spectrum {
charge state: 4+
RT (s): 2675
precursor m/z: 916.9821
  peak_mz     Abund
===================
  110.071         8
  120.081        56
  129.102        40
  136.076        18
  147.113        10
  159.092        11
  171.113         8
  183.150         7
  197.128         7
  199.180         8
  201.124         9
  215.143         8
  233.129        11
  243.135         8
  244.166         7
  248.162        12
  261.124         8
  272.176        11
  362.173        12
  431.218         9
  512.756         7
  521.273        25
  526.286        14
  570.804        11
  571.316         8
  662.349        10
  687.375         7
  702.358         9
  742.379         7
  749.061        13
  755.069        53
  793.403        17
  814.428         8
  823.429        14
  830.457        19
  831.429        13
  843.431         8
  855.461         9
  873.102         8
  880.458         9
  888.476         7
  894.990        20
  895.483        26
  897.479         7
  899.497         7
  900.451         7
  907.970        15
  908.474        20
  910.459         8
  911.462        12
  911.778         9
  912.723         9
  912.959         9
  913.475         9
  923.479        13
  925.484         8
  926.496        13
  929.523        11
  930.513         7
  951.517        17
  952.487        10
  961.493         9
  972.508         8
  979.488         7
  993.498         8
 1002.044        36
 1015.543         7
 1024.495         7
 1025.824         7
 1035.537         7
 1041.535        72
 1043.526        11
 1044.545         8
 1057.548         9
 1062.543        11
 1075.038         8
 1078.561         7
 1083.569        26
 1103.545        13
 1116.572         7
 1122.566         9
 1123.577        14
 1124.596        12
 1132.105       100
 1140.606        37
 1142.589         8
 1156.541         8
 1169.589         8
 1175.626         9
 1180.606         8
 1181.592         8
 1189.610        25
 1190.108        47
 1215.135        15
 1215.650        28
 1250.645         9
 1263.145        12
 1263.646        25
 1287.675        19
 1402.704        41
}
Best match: WIIREDIDVFDPYTLENIEKITALDREETK
Estimated probability: 0.99
Formula: C165H258N40O54 | Theoretical neutral mass: 3663.8672 Da | Cleavages seen: 17 of 29 | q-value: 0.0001 | Observed mass: 3663.899 Da
Fragment matches: imm(F) 120.081 | y1-H2O+ 129.102 | imm(Y) 136.076 | y1+ 147.113 | imm(W) 159.092 | internal PY-CO 233.129 | internal LE 243.135 | y2+ 248.162 | internal PY 261.124 | a2+ 272.176 | internal DVF 362.173 | b8-NH3++ 512.756 | b8++ 521.273 | b9++ 570.804 | y5+ 662.349 | y19+++ 755.069 | y20+++ 793.403 | y14++ 830.457 | precursor-NH3++++ 912.723 | b7+ 926.496 | y16++ 951.517 | y8+ 961.493 | y17++ 1002.044 | b8-NH3+ 1024.495 | b8+ 1041.535 | y9-H2O+ 1044.545 | y9+ 1062.543 | y18-NH3++ 1075.038 | y18++ 1083.569 | y28+++ 1122.566 | b9-NH3+ 1123.577 | y19++ 1132.105 | b9+ 1140.606 | y10+ 1175.626 | y20-H2O++ 1180.606 | b19++ 1181.592 | y20++ 1189.610 | y20++ M+1 1190.108 | y21++ 1263.145 | y21++ M+1 1263.646 | b10+ 1287.675 | b11+ 1402.704

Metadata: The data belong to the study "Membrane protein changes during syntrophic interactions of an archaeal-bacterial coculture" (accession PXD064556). Species listed for the study: Nitratidesulfovibrio vulgaris str. Hildenborough and Methanococcus maripaludis S2. Conditions of this sample: treatment: monoculture; material: whole cells; medium: CCMA medium, anaerobic, 37 °C; time: stationary phase. Digestion: trypsin. Data were collected with HCD fragmentation on Orbitrap Exploris 480.